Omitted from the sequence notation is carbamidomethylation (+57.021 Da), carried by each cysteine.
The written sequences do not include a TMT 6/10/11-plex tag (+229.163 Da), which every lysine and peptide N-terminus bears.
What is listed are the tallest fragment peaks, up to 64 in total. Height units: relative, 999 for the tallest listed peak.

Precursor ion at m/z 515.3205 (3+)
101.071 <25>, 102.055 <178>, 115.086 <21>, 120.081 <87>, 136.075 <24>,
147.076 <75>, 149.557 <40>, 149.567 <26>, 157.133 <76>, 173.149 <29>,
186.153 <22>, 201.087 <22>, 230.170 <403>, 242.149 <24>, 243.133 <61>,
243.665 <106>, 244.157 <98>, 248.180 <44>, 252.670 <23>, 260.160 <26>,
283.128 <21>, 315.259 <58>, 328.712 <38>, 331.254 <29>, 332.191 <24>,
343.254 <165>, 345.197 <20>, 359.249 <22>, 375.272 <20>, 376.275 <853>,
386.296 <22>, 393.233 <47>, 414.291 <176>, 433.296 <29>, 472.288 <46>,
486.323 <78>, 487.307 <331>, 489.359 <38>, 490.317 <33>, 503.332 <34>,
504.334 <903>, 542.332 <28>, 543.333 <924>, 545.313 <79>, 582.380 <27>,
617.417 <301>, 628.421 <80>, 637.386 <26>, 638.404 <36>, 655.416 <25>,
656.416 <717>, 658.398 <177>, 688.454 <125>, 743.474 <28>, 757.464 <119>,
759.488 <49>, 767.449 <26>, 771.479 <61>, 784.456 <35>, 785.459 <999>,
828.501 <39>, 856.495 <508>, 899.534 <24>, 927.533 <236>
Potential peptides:
* LAELEAALQK - 99%
Molecular formula: C64[13C]8H124N14[15N]2O20
Neutral mass: 1542.940 Da
Order taken from the database: none
Fragment matches:
101.071 → imm Q
102.055 → imm E
201.087 → int AE
230.170 → intact tag
242.149 → int LQ
243.133 → int EL
244.157 → y2-NH3 2+
252.670 → y2 2+
315.259 → a1
343.254 → b1
359.249 → y1-NH3
376.275 → y1
386.296 → a2
414.291 → b2
486.323 → y2-H2O
487.307 → y2-NH3
504.334 → y2
543.333 → b3
617.417 → y3
628.421 → a4
638.404 → b4-H2O
656.416 → b4
688.454 → y4
757.464 → a5
759.488 → y5
767.449 → b5-H2O
785.459 → b5
828.501 → a6
856.495 → b6
899.534 → a7
927.533 → b7

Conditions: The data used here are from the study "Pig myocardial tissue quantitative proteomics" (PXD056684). Material from Sus scrofa domesticus was analysed. Sample conditions: strain: Large White; material: myocardial tissue. Enzyme used for proteolysis: trypsin. Spectra were recorded on Orbitrap Fusion using HCD fragmentation.